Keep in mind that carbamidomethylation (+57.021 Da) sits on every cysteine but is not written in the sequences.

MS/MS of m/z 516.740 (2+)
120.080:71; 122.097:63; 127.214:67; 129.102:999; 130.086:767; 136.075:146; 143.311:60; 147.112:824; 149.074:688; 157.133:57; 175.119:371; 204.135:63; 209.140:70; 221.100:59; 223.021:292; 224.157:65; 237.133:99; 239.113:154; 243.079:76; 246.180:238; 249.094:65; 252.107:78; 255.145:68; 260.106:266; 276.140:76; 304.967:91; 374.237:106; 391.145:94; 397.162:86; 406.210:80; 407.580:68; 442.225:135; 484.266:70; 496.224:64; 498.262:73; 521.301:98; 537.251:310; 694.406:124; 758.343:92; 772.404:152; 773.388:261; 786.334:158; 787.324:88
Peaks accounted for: 147.11 y1 +K, 246.18 y2 +V, 406.21 y3 +C, 537.25 y4 +M, 260.11 b2 +MQ, 397.16 b3 +H, 129.10 y1-H2O, 130.09 y1-NH3, 243.08 b2-NH3, 391.15 int. VMC
Sequence: MQHVMCVK (0.99)
Mods: only the fixed ones
Theoretical neutral mass: 1031.4715 Da
Cleavages seen: 6 of 7
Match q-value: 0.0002
Organism: Mus musculus
Order not shown by the fragments: M1-Q2

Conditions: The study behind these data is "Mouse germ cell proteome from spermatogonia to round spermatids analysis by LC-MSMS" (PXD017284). The sample is from Mus musculus. Sample details: material: male germ cells; fraction: fraction 4. Proteolysis: trypsin. Instrument and fragmentation method: Q Exactive HF, HCD.